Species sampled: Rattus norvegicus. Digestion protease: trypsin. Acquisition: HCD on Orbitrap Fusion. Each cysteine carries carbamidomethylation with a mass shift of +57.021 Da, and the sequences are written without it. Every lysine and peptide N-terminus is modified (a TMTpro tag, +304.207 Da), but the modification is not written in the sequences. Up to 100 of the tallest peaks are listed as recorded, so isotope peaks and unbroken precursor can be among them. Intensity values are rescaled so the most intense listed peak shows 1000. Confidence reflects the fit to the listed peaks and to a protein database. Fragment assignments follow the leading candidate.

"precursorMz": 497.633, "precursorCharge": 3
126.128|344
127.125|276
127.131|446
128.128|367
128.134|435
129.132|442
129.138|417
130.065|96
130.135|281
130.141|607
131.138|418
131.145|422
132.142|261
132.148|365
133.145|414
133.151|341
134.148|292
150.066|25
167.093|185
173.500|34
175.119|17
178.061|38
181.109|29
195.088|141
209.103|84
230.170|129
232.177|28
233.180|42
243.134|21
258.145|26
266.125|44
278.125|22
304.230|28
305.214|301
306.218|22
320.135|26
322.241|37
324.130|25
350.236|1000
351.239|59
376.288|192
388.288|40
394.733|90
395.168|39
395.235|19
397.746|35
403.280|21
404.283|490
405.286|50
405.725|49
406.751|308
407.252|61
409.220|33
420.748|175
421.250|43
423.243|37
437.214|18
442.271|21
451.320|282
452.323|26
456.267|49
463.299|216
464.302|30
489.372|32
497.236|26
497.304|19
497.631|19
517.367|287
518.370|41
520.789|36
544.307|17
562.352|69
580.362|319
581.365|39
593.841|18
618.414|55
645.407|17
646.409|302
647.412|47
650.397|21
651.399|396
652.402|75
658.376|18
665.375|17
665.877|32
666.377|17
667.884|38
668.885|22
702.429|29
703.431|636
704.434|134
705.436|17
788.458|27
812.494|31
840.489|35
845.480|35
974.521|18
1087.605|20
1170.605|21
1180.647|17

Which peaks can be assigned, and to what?
451.320: y1 +K
580.362: y2 +E
651.399: y3 +A
788.458: y4 +H
394.733: y4++
845.480: y5 +G
423.243: y5++
974.521: y6 +E
1087.605: y7 +L
544.307: y7++
404.283: b1 +V
517.367: b2 +L
646.409: b3 +E
703.431: b4 +G
840.489: b5 +H
420.748: b5++
456.267: b6++ +A
520.789: b7++ +E
562.352: y2-H2O
376.288: a1
489.372: a2
618.414: a3
812.494: a5
497.631: precursor+++
167.093: internal-GH-CO
181.109: internal-HA-CO
195.088: internal-GH
209.103: internal-HA
243.134: internal-LE
266.125: internal-GHA
324.130: internal-EGH
395.168: internal-EGHA
437.214: internal-LEGH
305.214: tag ion
126.128: tag reporter
127.125: tag reporter
127.131: tag reporter
128.128: tag reporter
128.134: tag reporter
129.132: tag reporter
129.138: tag reporter
130.135: tag reporter
130.141: tag reporter
131.138: tag reporter
131.145: tag reporter
132.142: tag reporter
132.148: tag reporter
133.145: tag reporter
133.151: tag reporter
134.148: tag reporter
306.218: tag ion iso1
395.235: y4++ iso1
405.286: b1 iso1
421.250: b5++ iso1
452.323: y1 iso1
518.370: b2 iso1
581.365: y2 iso1
647.412: b3 iso1
652.402: y3 iso1
704.434: b4 iso1
705.436: b4 iso2

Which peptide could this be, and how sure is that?
  VLEGHAEK, 99%

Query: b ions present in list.
b1, b2, b3, b4, b5, b6 and b7.

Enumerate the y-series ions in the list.
y1, y2, y3, y4, y5, y6 and y7.